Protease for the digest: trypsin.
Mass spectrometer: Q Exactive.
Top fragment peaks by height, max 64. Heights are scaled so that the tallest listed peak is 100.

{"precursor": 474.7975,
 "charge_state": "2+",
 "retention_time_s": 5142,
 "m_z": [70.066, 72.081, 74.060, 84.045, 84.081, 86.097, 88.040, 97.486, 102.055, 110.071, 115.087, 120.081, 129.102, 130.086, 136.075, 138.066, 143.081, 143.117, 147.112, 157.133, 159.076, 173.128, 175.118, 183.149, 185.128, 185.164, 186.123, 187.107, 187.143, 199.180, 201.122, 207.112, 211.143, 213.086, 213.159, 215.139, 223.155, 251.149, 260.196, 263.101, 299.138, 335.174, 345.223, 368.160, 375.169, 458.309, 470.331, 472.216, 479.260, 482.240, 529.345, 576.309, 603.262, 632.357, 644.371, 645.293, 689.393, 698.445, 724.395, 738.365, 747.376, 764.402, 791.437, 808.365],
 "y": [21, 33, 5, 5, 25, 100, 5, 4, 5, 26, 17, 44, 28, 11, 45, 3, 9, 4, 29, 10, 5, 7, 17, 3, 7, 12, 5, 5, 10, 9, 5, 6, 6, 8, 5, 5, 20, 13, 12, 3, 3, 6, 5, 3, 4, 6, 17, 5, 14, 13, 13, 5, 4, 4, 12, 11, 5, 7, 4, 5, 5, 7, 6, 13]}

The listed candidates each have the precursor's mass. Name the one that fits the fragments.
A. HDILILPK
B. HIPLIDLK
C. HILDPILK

Choice C, HILDPILK.

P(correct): 99%
Fragment matches: 70.07 -> immonium P, 84.08 -> immonium K-17, 86.10 -> immonium L/I, 88.04 -> immonium D, 110.07 -> immonium H, 129.10 -> y1-18, 130.09 -> y1-17, 147.11 -> y1, 223.16 -> a2, 251.15 -> b2, 260.20 -> y2, 470.33 -> y4, 479.26 -> b4, 576.31 -> b5, 689.39 -> b6, 698.45 -> y6